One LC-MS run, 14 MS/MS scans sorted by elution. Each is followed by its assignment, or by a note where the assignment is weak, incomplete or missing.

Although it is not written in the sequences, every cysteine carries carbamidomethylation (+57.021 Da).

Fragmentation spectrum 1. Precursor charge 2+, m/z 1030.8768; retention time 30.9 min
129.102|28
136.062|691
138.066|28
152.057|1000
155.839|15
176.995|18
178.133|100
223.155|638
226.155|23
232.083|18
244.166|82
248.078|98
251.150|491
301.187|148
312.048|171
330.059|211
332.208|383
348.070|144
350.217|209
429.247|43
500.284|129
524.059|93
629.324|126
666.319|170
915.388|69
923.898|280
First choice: HIVSNDS[+79.9663]SDS[+79.9663]DDEAQGPK (less likely) or HIVSNDSS[+79.9663]DS[+79.9663]DDEAQGPK (less likely) or HIVSNDS[+79.9663]S[+79.9663]DSDDEAQGPK (less likely)
Too few site-determining ions to place the modification firmly.
What each peak is, taking the likeliest candidate:
129.102|28 [y1-H2O]
136.062|691 [?]
138.066|28 [?]
152.057|1000 [?]
155.839|15 [?]
176.995|18 [?]
178.133|100 [?]
223.155|638 [a2]
226.155|23 [y2-H2O]
232.083|18 [?]
244.166|82 [y2]
248.078|98 [?]
251.150|491 [b2]
301.187|148 [y3]
312.048|171 [?]
330.059|211 [?]
332.208|383 [b3-H2O]
348.070|144 [?]
350.217|209 [b3]
429.247|43 [y4]
500.284|129 [y5]
524.059|93 [?]
629.324|126 [y6]
666.319|170 [b6]
915.388|69 [?]
923.898|280 [?]

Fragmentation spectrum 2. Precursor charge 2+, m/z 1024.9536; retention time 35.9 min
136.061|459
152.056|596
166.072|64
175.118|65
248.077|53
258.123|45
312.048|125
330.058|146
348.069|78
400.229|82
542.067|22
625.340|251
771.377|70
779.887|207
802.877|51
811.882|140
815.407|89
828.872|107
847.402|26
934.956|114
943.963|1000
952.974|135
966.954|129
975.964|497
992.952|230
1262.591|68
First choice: AWAPPASSM[+15.9949]ADRS[+79.9663]PQPQR (more likely than not)
What each peak is:
136.061|459 [?]
152.056|596 [?]
166.072|64 [?]
175.118|65 [y1]
248.077|53 [?]
258.123|45 [b2]
312.048|125 [?]
330.058|146 [?]
348.069|78 [?]
400.229|82 [y3]
542.067|22 [?]
625.340|251 [y5]
771.377|70 [?]
779.887|207 [?]
802.877|51 [?]
811.882|140 [y15-H3PO4++]
815.407|89 [?]
828.872|107 [?]
847.402|26 [y16-H3PO4++]
934.956|114 [?]
943.963|1000 [?]
952.974|135 [?]
966.954|129 [?]
975.964|497 [precursor-H3PO4++]
992.952|230 [precursor-CH4SO++]
1262.591|68 [?]

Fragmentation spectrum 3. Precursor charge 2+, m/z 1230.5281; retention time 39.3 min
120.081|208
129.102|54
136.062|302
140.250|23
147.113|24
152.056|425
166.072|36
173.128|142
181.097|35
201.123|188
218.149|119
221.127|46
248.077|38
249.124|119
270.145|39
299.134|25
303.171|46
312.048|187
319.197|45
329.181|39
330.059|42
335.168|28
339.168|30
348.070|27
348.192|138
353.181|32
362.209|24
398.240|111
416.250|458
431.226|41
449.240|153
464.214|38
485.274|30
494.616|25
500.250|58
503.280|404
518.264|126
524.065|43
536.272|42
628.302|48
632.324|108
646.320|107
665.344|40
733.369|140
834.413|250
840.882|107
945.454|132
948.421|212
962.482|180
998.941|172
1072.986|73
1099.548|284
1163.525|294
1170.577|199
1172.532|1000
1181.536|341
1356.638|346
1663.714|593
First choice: SLFTSQS[+79.9663]SGEGEAHQTTESPTAK (about even) or SLFTSQSS[+79.9663]GEGEAHQTTESPTAK (about even)
Too few site-determining ions to place the modification firmly.
What each peak is, taking the likeliest candidate:
120.081|208 [F immonium]
129.102|54 [y1-H2O]
136.062|302 [?]
140.250|23 [?]
147.113|24 [y1]
152.056|425 [?]
166.072|36 [?]
173.128|142 [a2]
181.097|35 [?]
201.123|188 [b2]
218.149|119 [y2]
221.127|46 [internal FT-CO]
248.077|38 [?]
249.124|119 [internal FT]
270.145|39 [internal PTA]
299.134|25 [?]
303.171|46 [?]
312.048|187 [?]
319.197|45 [y3]
329.181|39 [?]
330.059|42 [?]
335.168|28 [?]
339.168|30 [?]
348.070|27 [?]
348.192|138 [b3]
353.181|32 [?]
362.209|24 [internal LFT]
398.240|111 [y4-H2O]
416.250|458 [y4]
431.226|41 [b4-H2O]
449.240|153 [b4]
464.214|38 [internal FTSQ]
485.274|30 [y5-H2O]
494.616|25 [?]
500.250|58 [?]
503.280|404 [y5]
518.264|126 [b5-H2O]
524.065|43 [?]
536.272|42 [b5]
628.302|48 [?]
632.324|108 [y6]
646.320|107 [b6-H2O]
665.344|40 [?]
733.369|140 [y7]
834.413|250 [y8]
840.882|107 [?]
945.454|132 [y9-NH3]
948.421|212 [?]
962.482|180 [y9]
998.941|172 [?]
1072.986|73 [b21-H3PO4++]
1099.548|284 [y10]
1163.525|294 [?]
1170.577|199 [y11]
1172.532|1000 [?]
1181.536|341 [precursor-H3PO4++]
1356.638|346 [y13]
1663.714|593 [?]

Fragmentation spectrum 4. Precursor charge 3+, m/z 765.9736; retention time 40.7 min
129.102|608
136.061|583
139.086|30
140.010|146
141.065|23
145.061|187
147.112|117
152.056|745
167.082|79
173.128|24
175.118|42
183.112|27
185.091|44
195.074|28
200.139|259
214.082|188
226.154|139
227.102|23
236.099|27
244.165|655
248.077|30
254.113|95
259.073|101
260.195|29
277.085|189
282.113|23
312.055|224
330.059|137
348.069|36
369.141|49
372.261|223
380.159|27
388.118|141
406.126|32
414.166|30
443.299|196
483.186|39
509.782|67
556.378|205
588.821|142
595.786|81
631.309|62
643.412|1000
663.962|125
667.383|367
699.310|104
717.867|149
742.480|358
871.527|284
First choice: SGS[+79.9663]PSDNS[+79.9663]GAEEM[+15.9949]EVSLAKPK (about even) or SGS[+79.9663]PS[+79.9663]DNSGAEEM[+15.9949]EVSLAKPK (less likely)
Too few site-determining ions to place the modification firmly.
What each peak is, taking the likeliest candidate:
129.102|608 [y1-H2O]
136.061|583 [?]
139.086|30 [?]
140.010|146 [?]
141.065|23 [?]
145.061|187 [b2]
147.112|117 [y1]
152.056|745 [?]
167.082|79 [internal PS-H2O]
173.128|24 [?]
175.118|42 [?]
183.112|27 [?]
185.091|44 [internal PS]
195.074|28 [?]
200.139|259 [internal AK]
214.082|188 [b3-H3PO4]
226.154|139 [y2-H2O]
227.102|23 [?]
236.099|27 [?]
244.165|655 [y2]
248.077|30 [?]
254.113|95 [?]
259.073|101 [internal EM[+15.9949]-H2O]
260.195|29 [?]
277.085|189 [internal EM[+15.9949]]
282.113|23 [?]
312.055|224 [b3]
330.059|137 [?]
348.069|36 [?]
369.141|49 [?]
372.261|223 [y3]
380.159|27 [?]
388.118|141 [internal EEM[+15.9949]-H2O]
406.126|32 [internal EEM[+15.9949]]
414.166|30 [?]
443.299|196 [y4]
483.186|39 [?]
509.782|67 [y9++]
556.378|205 [y5]
588.821|142 [?]
595.786|81 [?]
631.309|62 [?]
643.412|1000 [y6]
663.962|125 [?]
667.383|367 [?]
699.310|104 [?]
717.867|149 [?]
742.480|358 [y7]
871.527|284 [y8]

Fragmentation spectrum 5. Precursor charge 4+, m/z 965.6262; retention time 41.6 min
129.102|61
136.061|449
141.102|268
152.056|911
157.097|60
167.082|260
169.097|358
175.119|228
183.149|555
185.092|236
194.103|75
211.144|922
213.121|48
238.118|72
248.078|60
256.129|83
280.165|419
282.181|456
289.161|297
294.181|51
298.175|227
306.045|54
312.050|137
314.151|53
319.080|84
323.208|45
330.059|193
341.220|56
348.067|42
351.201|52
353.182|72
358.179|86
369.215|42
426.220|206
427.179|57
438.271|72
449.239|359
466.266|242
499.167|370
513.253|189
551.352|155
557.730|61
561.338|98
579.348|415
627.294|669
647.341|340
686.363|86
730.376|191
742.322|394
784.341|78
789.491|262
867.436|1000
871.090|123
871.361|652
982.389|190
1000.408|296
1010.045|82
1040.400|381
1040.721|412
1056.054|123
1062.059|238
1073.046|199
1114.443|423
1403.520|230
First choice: LPAPSLPLM[+15.9949]M[+15.9949]EGNGNGHEHCS[+79.9663]DCENEEDNSHNR (highly likely)
Calculated mass: 3858.4764 Da; Residues the ladder does not order: L1-P2, P4-S5, P7-L8, M9-D22, C23-E24
What each peak is:
129.102|61 [?]
136.061|449 [?]
141.102|268 [internal PA-CO]
152.056|911 [?]
157.097|60 [internal PS-CO]
167.082|260 [internal PS-H2O]
169.097|358 [internal PA]
175.119|228 [y1]
183.149|555 [a2]
185.092|236 [internal PS]
194.103|75 [?]
211.144|922 [b2]
213.121|48 [?]
238.118|72 [internal APS-H2O]
248.078|60 [?]
256.129|83 [internal APS]
280.165|419 [internal PSL-H2O]
282.181|456 [b3]
289.161|297 [y2]
294.181|51 [?]
298.175|227 [internal PSL]
306.045|54 [?]
312.050|137 [?]
314.151|53 [y5++]
319.080|84 [?]
323.208|45 [?]
330.059|193 [?]
341.220|56 [?]
348.067|42 [?]
351.201|52 [?]
353.182|72 [internal PAPS]
358.179|86 [internal PLM[+15.9949]]
369.215|42 [internal APSL]
426.220|206 [y3]
427.179|57 [y7-H2O++]
438.271|72 [a5]
449.239|359 [?]
466.266|242 [b5]
499.167|370 [?]
513.253|189 [y4]
551.352|155 [a6]
557.730|61 [y9++]
561.338|98 [b6-H2O]
579.348|415 [b6]
627.294|669 [y5]
647.341|340 [?]
686.363|86 [?]
730.376|191 [?]
742.322|394 [y6]
784.341|78 [?]
789.491|262 [b8]
867.436|1000 [?]
871.090|123 [?]
871.361|652 [y7]
982.389|190 [y8-H2O]
1000.408|296 [y8]
1010.045|82 [?]
1040.400|381 [?]
1040.721|412 [?]
1056.054|123 [?]
1062.059|238 [?]
1073.046|199 [?]
1114.443|423 [y9]
1403.520|230 [y11]

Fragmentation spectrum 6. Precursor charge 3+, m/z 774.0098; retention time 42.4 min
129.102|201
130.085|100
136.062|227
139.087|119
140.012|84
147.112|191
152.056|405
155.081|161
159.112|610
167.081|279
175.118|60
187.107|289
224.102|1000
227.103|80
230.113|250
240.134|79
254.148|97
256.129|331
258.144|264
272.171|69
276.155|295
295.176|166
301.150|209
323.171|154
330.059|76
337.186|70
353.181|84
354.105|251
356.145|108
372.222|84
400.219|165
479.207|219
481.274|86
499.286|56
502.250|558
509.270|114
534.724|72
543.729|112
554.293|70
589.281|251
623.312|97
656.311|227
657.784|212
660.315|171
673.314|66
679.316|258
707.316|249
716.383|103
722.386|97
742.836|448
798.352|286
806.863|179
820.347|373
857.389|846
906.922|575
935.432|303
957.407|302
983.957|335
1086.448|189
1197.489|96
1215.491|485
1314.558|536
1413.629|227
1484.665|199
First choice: SVS[+79.9663]PGVTQAVVEEHCASPEEK (almost certain)
Calculated mass: 2319.0090 Da; Residues the ladder does not order: S1-V2, P18-E19
What each peak is:
129.102|201 [y1-H2O]
130.085|100 [y1-NH3]
136.062|227 [?]
139.087|119 [?]
140.012|84 [?]
147.112|191 [y1]
152.056|405 [?]
155.081|161 [internal PG]
159.112|610 [a2]
167.081|279 [?]
175.118|60 [?]
187.107|289 [b2]
224.102|1000 [?]
227.103|80 [internal PE]
230.113|250 [internal TQ]
240.134|79 [?]
254.148|97 [internal PGV]
256.129|331 [b3-H3PO4]
258.144|264 [y2-H2O]
272.171|69 [?]
276.155|295 [y2]
295.176|166 [?]
301.150|209 [internal TQA]
323.171|154 [?]
330.059|76 [?]
337.186|70 [?]
353.181|84 [b4-H3PO4]
354.105|251 [b3]
356.145|108 [internal PEE]
372.222|84 [?]
400.219|165 [internal VTQA]
479.207|219 [y8++]
481.274|86 [?]
499.286|56 [?]
502.250|558 [y4]
509.270|114 [b6-H3PO4]
534.724|72 [y9-H2O++]
543.729|112 [y9++]
554.293|70 [internal PGVTQA]
589.281|251 [y5]
623.312|97 [?]
656.311|227 [y18+++]
657.784|212 [y11++]
660.315|171 [y6]
673.314|66 [?]
679.316|258 [?]
707.316|249 [y12++]
716.383|103 [?]
722.386|97 [?]
742.836|448 [y13++]
798.352|286 [y14-NH3++]
806.863|179 [y14++]
820.347|373 [y7]
857.389|846 [y15++]
906.922|575 [y16++]
935.432|303 [y17++]
957.407|302 [y8]
983.957|335 [y18++]
1086.448|189 [y9]
1197.489|96 [y10-H2O]
1215.491|485 [y10]
1314.558|536 [y11]
1413.629|227 [y12]
1484.665|199 [y13]

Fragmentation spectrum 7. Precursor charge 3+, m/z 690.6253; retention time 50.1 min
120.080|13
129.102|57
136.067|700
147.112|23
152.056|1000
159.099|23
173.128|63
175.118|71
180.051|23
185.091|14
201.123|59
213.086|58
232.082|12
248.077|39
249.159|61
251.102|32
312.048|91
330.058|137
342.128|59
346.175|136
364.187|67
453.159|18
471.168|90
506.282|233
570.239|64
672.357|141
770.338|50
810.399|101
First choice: ISYIPDEEVSS[+79.9663]PS[+79.9663]PPHR (more likely than not) or ISYIPDEEVS[+79.9663]SPS[+79.9663]PPHR (less likely)
Too few site-determining ions to place the modification firmly.
What each peak is, taking the likeliest candidate:
120.080|13 [?]
129.102|57 [?]
136.067|700 [?]
147.112|23 [?]
152.056|1000 [?]
159.099|23 [?]
173.128|63 [a2]
175.118|71 [y1]
180.051|23 [?]
185.091|14 [?]
201.123|59 [b2]
213.086|58 [?]
232.082|12 [?]
248.077|39 [?]
249.159|61 [?]
251.102|32 [?]
312.048|91 [?]
330.058|137 [?]
342.128|59 [internal PDE]
346.175|136 [b3-H2O]
364.187|67 [b3]
453.159|18 [?]
471.168|90 [internal PDEE]
506.282|233 [y4]
570.239|64 [internal PDEEV]
672.357|141 [y6-H3PO4]
770.338|50 [y6]
810.399|101 [?]

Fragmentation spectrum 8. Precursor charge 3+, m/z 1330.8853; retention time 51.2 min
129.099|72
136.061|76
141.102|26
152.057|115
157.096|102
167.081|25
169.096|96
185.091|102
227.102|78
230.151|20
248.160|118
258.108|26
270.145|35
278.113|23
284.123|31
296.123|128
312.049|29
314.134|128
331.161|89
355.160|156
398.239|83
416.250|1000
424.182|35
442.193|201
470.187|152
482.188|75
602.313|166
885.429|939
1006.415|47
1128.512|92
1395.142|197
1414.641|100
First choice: SPEQPAES[+79.9663]DT[+79.9663]PSELELSGHGPAAEASGAAGDPADADPATK (about even) or SPEQPAESDT[+79.9663]PSELELS[+79.9663]GHGPAAEASGAAGDPADADPATK (less likely) or SPEQPAESDT[+79.9663]PS[+79.9663]ELELSGHGPAAEASGAAGDPADADPATK (less likely)
Too few site-determining ions to place the modification firmly.
What each peak is, taking the likeliest candidate:
129.099|72 [?]
136.061|76 [?]
141.102|26 [internal PA-CO]
152.057|115 [?]
157.096|102 [a2]
167.081|25 [b2-H2O]
169.096|96 [internal PA]
185.091|102 [b2]
227.102|78 [internal PE]
230.151|20 [y2-H2O]
248.160|118 [y2]
258.108|26 [internal EQ]
270.145|35 [internal PAT]
278.113|23 [?]
284.123|31 [internal DPA]
296.123|128 [b3-H2O]
312.049|29 [?]
314.134|128 [b3]
331.161|89 [?]
355.160|156 [internal PEQ]
398.239|83 [y4-H2O]
416.250|1000 [y4]
424.182|35 [b4-H2O]
442.193|201 [b4]
470.187|152 [internal PADAD]
482.188|75 [?]
602.313|166 [y6]
885.429|939 [y9]
1006.415|47 [?]
1128.512|92 [y12]
1395.142|197 [y30++]
1414.641|100 [y16]

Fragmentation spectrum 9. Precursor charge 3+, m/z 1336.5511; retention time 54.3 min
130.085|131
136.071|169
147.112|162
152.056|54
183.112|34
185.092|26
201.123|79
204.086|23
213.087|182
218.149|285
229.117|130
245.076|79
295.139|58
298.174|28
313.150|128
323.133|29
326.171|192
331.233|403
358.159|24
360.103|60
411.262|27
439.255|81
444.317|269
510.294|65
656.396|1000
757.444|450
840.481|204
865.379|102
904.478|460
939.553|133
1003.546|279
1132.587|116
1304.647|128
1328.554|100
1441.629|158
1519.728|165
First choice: IDEPNTPYHNM[+15.9949]IGDDEDAYS[+79.9663]DSEGNEVM[+15.9949]TPDILAK (about even) or IDEPNTPYHNM[+15.9949]IGDDEDAYSDS[+79.9663]EGNEVM[+15.9949]TPDILAK (less likely)
Too few site-determining ions to place the modification firmly.
What each peak is, taking the likeliest candidate:
130.085|131 [y1-NH3]
136.071|169 [?]
147.112|162 [y1]
152.056|54 [?]
183.112|34 [?]
185.092|26 [internal PD-CO]
201.123|79 [a2]
204.086|23 [?]
213.087|182 [internal PD]
218.149|285 [y2]
229.117|130 [b2]
245.076|79 [internal DE]
295.139|58 [internal PNT-H2O]
298.174|28 [?]
313.150|128 [internal PNT]
323.133|29 [?]
326.171|192 [internal PDI]
331.233|403 [y3]
358.159|24 [b3]
360.103|60 [internal DDE]
411.262|27 [?]
439.255|81 [internal PDIL]
444.317|269 [y4]
510.294|65 [internal PDILA]
656.396|1000 [y6]
757.444|450 [y7]
840.481|204 [y8-CH4SO]
865.379|102 [?]
904.478|460 [y8]
939.553|133 [y9-CH4SO]
1003.546|279 [y9]
1132.587|116 [y10]
1304.647|128 [?]
1328.554|100 [b11]
1441.629|158 [b12]
1519.728|165 [y14]

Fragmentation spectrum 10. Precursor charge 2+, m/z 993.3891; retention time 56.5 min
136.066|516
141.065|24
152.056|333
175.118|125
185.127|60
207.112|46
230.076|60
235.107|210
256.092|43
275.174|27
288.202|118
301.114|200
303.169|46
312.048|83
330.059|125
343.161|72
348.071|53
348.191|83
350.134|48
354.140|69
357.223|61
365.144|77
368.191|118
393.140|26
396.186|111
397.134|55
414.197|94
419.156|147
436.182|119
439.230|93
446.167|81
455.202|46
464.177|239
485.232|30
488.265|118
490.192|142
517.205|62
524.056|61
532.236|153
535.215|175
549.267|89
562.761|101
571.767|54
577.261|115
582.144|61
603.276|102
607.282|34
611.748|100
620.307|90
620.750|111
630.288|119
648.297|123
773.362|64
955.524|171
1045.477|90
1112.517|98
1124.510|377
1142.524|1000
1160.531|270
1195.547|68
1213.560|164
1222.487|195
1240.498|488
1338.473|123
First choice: GGDYALAPGS[+79.9663]QSSEMS[+79.9663]LR (about even) or GGDYALAPGSQS[+79.9663]SEMS[+79.9663]LR (less likely) or GGDYALAPGSQSS[+79.9663]EMS[+79.9663]LR (less likely)
Too few site-determining ions to place the modification firmly.
What each peak is, taking the likeliest candidate:
136.066|516 [?]
141.065|24 [?]
152.056|333 [?]
175.118|125 [y1]
185.127|60 [?]
207.112|46 [?]
230.076|60 [b3]
235.107|210 [?]
256.092|43 [?]
275.174|27 [?]
288.202|118 [y2]
301.114|200 [?]
303.169|46 [?]
312.048|83 [?]
330.059|125 [?]
343.161|72 [?]
348.071|53 [?]
348.191|83 [internal YAL]
350.134|48 [internal DYA]
354.140|69 [?]
357.223|61 [y3-H3PO4]
365.144|77 [a4]
368.191|118 [?]
393.140|26 [b4]
396.186|111 [?]
397.134|55 [?]
414.197|94 [?]
419.156|147 [?]
436.182|119 [a5]
439.230|93 [?]
446.167|81 [b5-H2O]
455.202|46 [y3]
464.177|239 [b5]
485.232|30 [?]
488.265|118 [y4-H3PO4]
490.192|142 [?]
517.205|62 [?]
524.056|61 [?]
532.236|153 [?]
535.215|175 [?]
549.267|89 [a6]
562.761|101 [?]
571.767|54 [?]
577.261|115 [b6]
582.144|61 [?]
603.276|102 [?]
607.282|34 [?]
611.748|100 [?]
620.307|90 [?]
620.750|111 [y11-H3PO4++]
630.288|119 [b7-H2O]
648.297|123 [b7]
773.362|64 [?]
955.524|171 [?]
1045.477|90 [?]
1112.517|98 [?]
1124.510|377 [?]
1142.524|1000 [?]
1160.531|270 [?]
1195.547|68 [?]
1213.560|164 [?]
1222.487|195 [?]
1240.498|488 [y11-H3PO4]
1338.473|123 [y11]

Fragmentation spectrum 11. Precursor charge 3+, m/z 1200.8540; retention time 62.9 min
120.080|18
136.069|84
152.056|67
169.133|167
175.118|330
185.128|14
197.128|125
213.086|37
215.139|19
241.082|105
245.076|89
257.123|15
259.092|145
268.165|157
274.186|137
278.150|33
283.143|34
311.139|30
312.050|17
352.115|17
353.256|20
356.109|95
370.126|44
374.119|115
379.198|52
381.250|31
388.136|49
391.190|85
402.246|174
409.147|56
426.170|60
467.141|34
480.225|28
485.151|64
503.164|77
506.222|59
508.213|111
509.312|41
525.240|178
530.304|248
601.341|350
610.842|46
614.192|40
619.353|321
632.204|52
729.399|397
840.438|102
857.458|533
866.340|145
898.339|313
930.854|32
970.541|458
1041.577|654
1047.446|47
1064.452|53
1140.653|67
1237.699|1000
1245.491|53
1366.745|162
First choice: GNNS[+79.9663]AVGSNADLT[+79.9663]IEEDEEEEPVALQQAQQVR (about even) or GNNS[+79.9663]AVGS[+79.9663]NADLTIEEDEEEEPVALQQAQQVR (about even)
Too few site-determining ions to place the modification firmly.
What each peak is, taking the likeliest candidate:
120.080|18 [?]
136.069|84 [?]
152.056|67 [?]
169.133|167 [internal PV-CO]
175.118|330 [y1]
185.128|14 [internal AL]
197.128|125 [internal PV]
213.086|37 [?]
215.139|19 [?]
241.082|105 [internal EE-H2O]
245.076|89 [internal ED]
257.123|15 [internal QQ]
259.092|145 [internal EE]
268.165|157 [internal PVA]
274.186|137 [y2]
278.150|33 [?]
283.143|34 [?]
311.139|30 [?]
312.050|17 [?]
352.115|17 [?]
353.256|20 [?]
356.109|95 [internal EED-H2O]
370.126|44 [internal EEE-H2O]
374.119|115 [internal EED]
379.198|52 [?]
381.250|31 [internal PVAL]
388.136|49 [internal EEE]
391.190|85 [?]
402.246|174 [y3]
409.147|56 [?]
426.170|60 [b5-H3PO4]
467.141|34 [?]
480.225|28 [?]
485.151|64 [?]
503.164|77 [internal EEDE]
506.222|59 [?]
508.213|111 [?]
509.312|41 [?]
525.240|178 [b6-H3PO4]
530.304|248 [y4]
601.341|350 [y5]
610.842|46 [y11-NH3++]
614.192|40 [?]
619.353|321 [y11++]
632.204|52 [?]
729.399|397 [y6]
840.438|102 [y7-NH3]
857.458|533 [y7]
866.340|145 [?]
898.339|313 [?]
930.854|32 [?]
970.541|458 [y8]
1041.577|654 [y9]
1047.446|47 [?]
1064.452|53 [?]
1140.653|67 [y10]
1237.699|1000 [y11]
1245.491|53 [?]
1366.745|162 [y12]

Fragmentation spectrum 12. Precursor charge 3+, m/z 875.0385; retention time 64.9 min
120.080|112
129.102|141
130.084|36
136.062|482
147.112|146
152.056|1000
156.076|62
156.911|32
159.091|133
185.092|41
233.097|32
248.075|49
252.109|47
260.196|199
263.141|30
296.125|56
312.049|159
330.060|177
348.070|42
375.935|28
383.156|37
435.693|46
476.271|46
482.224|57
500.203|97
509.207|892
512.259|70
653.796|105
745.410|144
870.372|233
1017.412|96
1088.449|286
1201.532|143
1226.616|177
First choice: HNLFEDNM[+15.9949]ALPS[+79.9663]ESVS[+79.9663]SLTDLK (less likely) or HNLFEDNM[+15.9949]ALPS[+79.9663]ESVSS[+79.9663]LTDLK (less likely) or HNLFEDNM[+15.9949]ALPSES[+79.9663]VSS[+79.9663]LTDLK (less likely) or HNLFEDNM[+15.9949]ALPSES[+79.9663]VS[+79.9663]SLTDLK (less likely)
Too few site-determining ions to place the modification firmly.
What each peak is, taking the likeliest candidate:
120.080|112 [F immonium]
129.102|141 [y1-H2O]
130.084|36 [y1-NH3]
136.062|482 [?]
147.112|146 [y1]
152.056|1000 [?]
156.076|62 [?]
156.911|32 [?]
159.091|133 [?]
185.092|41 [?]
233.097|32 [?]
248.075|49 [?]
252.109|47 [b2]
260.196|199 [y2]
263.141|30 [?]
296.125|56 [?]
312.049|159 [?]
330.060|177 [?]
348.070|42 [?]
375.935|28 [?]
383.156|37 [?]
435.693|46 [b7++]
476.271|46 [y4]
482.224|57 [?]
500.203|97 [b8-H2O++]
509.207|892 [b8++]
512.259|70 [b4]
653.796|105 [?]
745.410|144 [y7-H3PO4]
870.372|233 [b7]
1017.412|96 [b8]
1088.449|286 [b9]
1201.532|143 [b10]
1226.616|177 [?]

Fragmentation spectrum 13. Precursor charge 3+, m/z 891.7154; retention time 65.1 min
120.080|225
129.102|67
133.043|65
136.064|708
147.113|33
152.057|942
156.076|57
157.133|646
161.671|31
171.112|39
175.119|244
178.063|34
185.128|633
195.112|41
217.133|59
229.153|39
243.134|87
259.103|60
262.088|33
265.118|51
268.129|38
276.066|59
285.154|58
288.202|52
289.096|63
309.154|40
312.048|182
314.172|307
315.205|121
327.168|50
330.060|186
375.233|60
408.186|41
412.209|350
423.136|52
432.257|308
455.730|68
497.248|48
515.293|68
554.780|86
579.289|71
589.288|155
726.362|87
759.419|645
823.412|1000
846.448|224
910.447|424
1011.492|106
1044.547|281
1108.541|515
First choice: ALEYSNGIFDCQS[+79.9663]PTSPFM[+15.9949]GSLR (highly likely)
Calculated mass: 2672.1288 Da; Residues the ladder does not order: A1-L2, Y4-S13
What each peak is:
120.080|225 [F immonium]
129.102|67 [?]
133.043|65 [C(cam) immonium]
136.064|708 [?]
147.113|33 [?]
152.057|942 [?]
156.076|57 [?]
157.133|646 [a2]
161.671|31 [?]
171.112|39 [internal GI]
175.119|244 [y1]
178.063|34 [?]
185.128|633 [b2]
195.112|41 [?]
217.133|59 [?]
229.153|39 [?]
243.134|87 [internal LE]
259.103|60 [internal SNG]
262.088|33 [?]
265.118|51 [?]
268.129|38 [?]
276.066|59 [internal DC]
285.154|58 [internal NGI]
288.202|52 [y2]
289.096|63 [internal CQ]
309.154|40 [?]
312.048|182 [?]
314.172|307 [b3]
315.205|121 [?]
327.168|50 [?]
330.060|186 [?]
375.233|60 [y3]
408.186|41 [?]
412.209|350 [y7++]
423.136|52 [internal FDC]
432.257|308 [y4]
455.730|68 [y8++]
497.248|48 [y9-H2O++]
515.293|68 [y5-CH4SO]
554.780|86 [y10++]
579.289|71 [y5]
589.288|155 [y11-H3PO4++]
726.362|87 [y6]
759.419|645 [y7-CH4SO]
823.412|1000 [y7]
846.448|224 [y8-CH4SO]
910.447|424 [y8]
1011.492|106 [y9]
1044.547|281 [y10-CH4SO]
1108.541|515 [y10]

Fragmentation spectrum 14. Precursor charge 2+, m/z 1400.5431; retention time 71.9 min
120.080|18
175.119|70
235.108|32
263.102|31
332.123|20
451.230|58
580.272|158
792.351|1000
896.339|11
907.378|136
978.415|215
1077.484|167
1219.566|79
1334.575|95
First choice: DFS[+79.9663]SQDSFDDELDAAVADPDEFER (about even) or DFSSQDS[+79.9663]FDDELDAAVADPDEFER (less likely) or DFSS[+79.9663]QDSFDDELDAAVADPDEFER (less likely)
Too few site-determining ions to place the modification firmly.
What each peak is, taking the likeliest candidate:
120.080|18 [F immonium]
175.119|70 [y1]
235.108|32 [a2]
263.102|31 [b2]
332.123|20 [b3-H3PO4]
451.230|58 [y3]
580.272|158 [y4]
792.351|1000 [y6]
896.339|11 [b8-H3PO4]
907.378|136 [y7]
978.415|215 [y8]
1077.484|167 [y9]
1219.566|79 [y11]
1334.575|95 [y12]

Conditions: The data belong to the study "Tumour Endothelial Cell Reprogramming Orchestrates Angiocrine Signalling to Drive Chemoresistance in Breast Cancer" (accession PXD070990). Species: Mus musculus. The study asks how doxorubicin-induced reprogramming of tumour endothelial cells alters angiocrine signalling and promotes chemoresistance in the MMTV-PyMT mouse breast cancer model. For phosphoproteomics, MMTV-PyMT tumour-derived cancer cells were primed with conditioned media from tumour endothelial cells treated with vehicle or doxorubicin, then treated with vehicle (PBS) or doxorubicin for 45 minutes or 2 days. Proteolysis was carried out with trypsin. The spectra were recorded on Q Exactive.